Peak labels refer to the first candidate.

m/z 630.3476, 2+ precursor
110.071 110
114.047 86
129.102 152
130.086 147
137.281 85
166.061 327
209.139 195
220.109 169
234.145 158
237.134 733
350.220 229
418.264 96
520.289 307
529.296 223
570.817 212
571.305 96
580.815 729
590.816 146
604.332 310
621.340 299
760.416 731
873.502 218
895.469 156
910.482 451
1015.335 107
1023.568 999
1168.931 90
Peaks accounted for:
ion	m/z
imm H	110.07
y1-H2O	129.10
y1-NH3	130.09
a2	209.14
b2	237.13
b3	350.22
y9 2+	580.82
precursor-H2O 2+	621.34
y7	910.48
y8	1023.57
ID: VHLFRPFSEK (confidence 90%)
Mods: none
Molecular formula: C60H90N16O14
Theoretical neutral mass: 1258.6822 Da
Intensity explained: 53%
Cleavages seen: 3 of 9
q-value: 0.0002
Source protein: Pyruvate:ferredoxin oxidoreductase (nifJ, A0A4P9C5U9)
Taxon: Eubacterium maltosivorans
Observed mass: 1258.681 Da
Stretches of unproven order: F4-K10

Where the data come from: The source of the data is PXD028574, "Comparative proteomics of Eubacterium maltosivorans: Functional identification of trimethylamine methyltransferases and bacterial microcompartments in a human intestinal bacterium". Material from Eubacterium maltosivorans was analysed. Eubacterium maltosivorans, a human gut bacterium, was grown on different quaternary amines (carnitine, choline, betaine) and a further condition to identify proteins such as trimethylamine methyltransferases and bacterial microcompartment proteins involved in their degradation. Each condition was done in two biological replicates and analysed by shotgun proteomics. Cell pellets were sonicated, reduced (DTT), denatured (urea), alkylated (acrylamide), cleaned up by PAC on speedbeads, trypsin-digested overnight; peptides analysed by nanoLC-MS/MS on an Orbitrap Exploris 480. Sample details: material: cells; medium: basal medium with 2.5 g/L peptone and 2.5 g/L yeast extract; time: late exponential phase. The proteins were cleaved with trypsin. Precursors were fragmented using HCD; instrument: Orbitrap Exploris 480.